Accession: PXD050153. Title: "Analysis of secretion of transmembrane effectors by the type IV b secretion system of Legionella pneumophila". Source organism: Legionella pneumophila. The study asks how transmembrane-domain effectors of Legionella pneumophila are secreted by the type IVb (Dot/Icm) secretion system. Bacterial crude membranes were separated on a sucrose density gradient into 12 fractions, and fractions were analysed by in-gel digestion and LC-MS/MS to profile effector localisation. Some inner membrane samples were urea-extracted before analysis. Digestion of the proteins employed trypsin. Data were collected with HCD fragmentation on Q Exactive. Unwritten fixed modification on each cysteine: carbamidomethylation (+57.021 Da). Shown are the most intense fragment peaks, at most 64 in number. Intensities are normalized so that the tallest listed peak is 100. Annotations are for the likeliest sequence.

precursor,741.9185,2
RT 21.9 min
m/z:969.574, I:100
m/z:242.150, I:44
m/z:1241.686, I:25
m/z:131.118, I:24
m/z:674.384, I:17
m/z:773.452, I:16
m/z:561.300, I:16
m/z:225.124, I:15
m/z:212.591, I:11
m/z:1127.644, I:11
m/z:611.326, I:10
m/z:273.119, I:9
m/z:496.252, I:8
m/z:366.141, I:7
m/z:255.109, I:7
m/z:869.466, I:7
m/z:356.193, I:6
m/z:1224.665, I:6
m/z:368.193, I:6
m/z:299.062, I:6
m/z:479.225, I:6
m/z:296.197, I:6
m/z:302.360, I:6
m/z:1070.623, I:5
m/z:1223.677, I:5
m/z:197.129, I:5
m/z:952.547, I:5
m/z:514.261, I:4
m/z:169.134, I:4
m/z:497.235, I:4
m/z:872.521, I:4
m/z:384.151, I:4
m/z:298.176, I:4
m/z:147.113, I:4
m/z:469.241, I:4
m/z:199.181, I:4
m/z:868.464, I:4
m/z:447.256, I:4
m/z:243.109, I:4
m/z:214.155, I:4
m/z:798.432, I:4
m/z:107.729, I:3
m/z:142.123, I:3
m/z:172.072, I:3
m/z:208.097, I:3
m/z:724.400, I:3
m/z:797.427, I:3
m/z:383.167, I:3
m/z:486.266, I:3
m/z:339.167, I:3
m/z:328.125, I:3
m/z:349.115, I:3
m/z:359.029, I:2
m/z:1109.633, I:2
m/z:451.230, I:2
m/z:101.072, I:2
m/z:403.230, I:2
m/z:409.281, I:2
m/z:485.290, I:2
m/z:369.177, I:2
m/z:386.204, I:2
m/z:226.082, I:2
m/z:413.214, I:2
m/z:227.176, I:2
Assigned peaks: 101.072 imm. Q; 147.113 y_1; 169.134 int PV-CO; 172.072 int NG; 197.129 int PV; 214.155 a_2; 225.124 b_2-NH3; 242.150 b_2; 243.109 int QN; 255.109 int NGT-H2O; 273.119 int NGT; 296.197 int PVV; 298.176 int TPV; 339.167 b_3-NH3; 356.193 b_3; 409.281 int PVVI; 413.214 b_4; 447.256 y_4; 485.290 y_9 2+; 486.266 a_5; 496.252 b_5-H2O; 497.235 b_5-NH3; 514.261 b_5; 561.300 y_5; 674.384 y_6; 773.452 y_7; 872.521 y_8; 952.547 y_9-NH3; 969.574 y_9; 1070.623 y_10; 1109.633 y_11-H2O; 1127.644 y_11; 1223.677 y_12-H2O; 1224.665 y_12-NH3; 1241.686 y_12
Sequence: LQNGTPVVINNSVK
Confidence in the match: 0.99
Theoretical neutral mass: 1481.8202 Da | Matched intensity: 72% | Residues the ladder does not order: L1-Q2, N11-V13